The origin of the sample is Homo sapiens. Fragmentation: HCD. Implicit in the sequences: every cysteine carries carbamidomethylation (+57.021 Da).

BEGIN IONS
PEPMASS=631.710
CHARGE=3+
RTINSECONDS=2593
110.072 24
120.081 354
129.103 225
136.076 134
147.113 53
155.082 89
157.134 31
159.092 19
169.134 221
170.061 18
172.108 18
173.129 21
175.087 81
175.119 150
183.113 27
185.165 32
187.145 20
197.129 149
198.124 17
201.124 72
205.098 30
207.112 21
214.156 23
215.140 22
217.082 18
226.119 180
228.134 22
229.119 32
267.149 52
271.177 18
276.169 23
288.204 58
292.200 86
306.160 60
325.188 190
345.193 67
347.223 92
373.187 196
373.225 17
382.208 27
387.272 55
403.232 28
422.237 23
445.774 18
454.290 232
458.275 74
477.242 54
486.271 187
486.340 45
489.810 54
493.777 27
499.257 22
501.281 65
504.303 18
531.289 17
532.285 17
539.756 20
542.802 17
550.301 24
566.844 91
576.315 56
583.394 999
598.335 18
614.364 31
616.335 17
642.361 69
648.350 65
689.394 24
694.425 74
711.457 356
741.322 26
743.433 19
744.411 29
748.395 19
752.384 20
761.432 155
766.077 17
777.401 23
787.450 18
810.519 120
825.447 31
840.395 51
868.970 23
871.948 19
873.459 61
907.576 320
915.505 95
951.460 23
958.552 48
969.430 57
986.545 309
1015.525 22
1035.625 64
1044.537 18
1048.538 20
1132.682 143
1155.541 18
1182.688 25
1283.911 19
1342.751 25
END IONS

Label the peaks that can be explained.
175.119 (y1) | 288.204 (y2) | 387.272 (y3) | 486.340 (y4) | 583.394 (y5) | 292.200 (y5²⁺) | 711.457 (y6) | 810.519 (y7) | 907.576 (y8) | 454.290 (y8²⁺) | 489.810 (y9²⁺) | 1035.625 (y10) | 1132.682 (y11) | 566.844 (y11²⁺) | 276.169 (b2) | 373.225 (b3) | 501.281 (b5) | 648.350 (b6) | 761.432 (b7) | 915.505 (b9) | 986.545 (b10) | 493.777 (b10²⁺) | 1182.688 (b12) | 271.177 (y2-NH3) | 694.425 (y6-NH3) | 445.774 (y8-NH3²⁺) | 207.112 (b4-NH3²⁺) | 743.433 (b7-H2O) | 744.411 (b7-NH3) | 958.552 (a10) | 155.082 (internal PG) | 169.134 (internal PV-CO) | 197.129 (internal PV) | 198.124 (internal QP-CO) | 226.119 (internal QP) | 228.134 (internal VQ) | 325.188 (internal PVQ) | 373.187 (internal PGAF) | 422.237 (internal PVQP) | 486.271 (internal PGAFI) | 550.301 (internal PGAPVQ) | 120.081 (immonium F)

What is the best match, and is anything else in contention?
FKPGAFIPGAPVQPVVLR - confident, 99%

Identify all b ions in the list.
b2, b3, b5, b6, b7, b9, b10 and b12.

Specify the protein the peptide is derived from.
Lysophosphatidylcholine acyltransferase 1 (LPCAT1, Q8NF37), residues 220 to 237.

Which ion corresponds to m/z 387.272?
The ion y3 gives the peak at m/z 387.272; it corresponds to the last 3 residues (VLR), charge 1+.

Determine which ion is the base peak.
The ion y5 gives the peak at m/z 583.394; it corresponds to the last 5 residues (PVVLR), charge 1+.